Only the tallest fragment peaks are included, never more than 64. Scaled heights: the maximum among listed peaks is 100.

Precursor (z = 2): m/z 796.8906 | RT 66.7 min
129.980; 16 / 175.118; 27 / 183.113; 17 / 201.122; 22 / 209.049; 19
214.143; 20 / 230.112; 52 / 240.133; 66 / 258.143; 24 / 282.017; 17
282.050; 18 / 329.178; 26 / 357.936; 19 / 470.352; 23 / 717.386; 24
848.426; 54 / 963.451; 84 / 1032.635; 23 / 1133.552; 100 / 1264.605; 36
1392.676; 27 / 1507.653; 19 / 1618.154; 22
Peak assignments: 1133.552 (y11); 963.451 (y9); 240.133 (b3-H2O); 848.426 (y8); 230.112 (TGA internal); 1264.605 (y12); 175.118 (y1); 329.178 (b4); 717.386 (y7); 258.143 (b3); 201.122 (b2); 183.113 (b2-H2O)
Call: VTGAMGLDMESAALAR
Confidence in the match: 0.99
Precursor error: -2.0 ppm; Bond coverage: 8 of 15; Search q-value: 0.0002; Protein match: Putative Adenosylhomocysteine nucleosidase (NITMOv2_0720, A0A0K2G857); Taxon: Nitrospira moscoviensis; Precursor neutral mass: 1591.767 Da

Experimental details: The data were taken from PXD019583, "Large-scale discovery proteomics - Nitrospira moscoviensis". The sample was taken from Nitrospira moscoviensis. Sample details: run type: fraction series; strain: M-1; genome: NZ_CP011801.1; material: cells; medium: NOB mineral salts medium with nitrite; setting: membrane bioreactor, steady state; extract: soluble protein fraction, high pH reversed-phase fractionated; fraction: high pH fraction 5. Enzymatic digestion was performed using trypsin. Run on Q Exactive.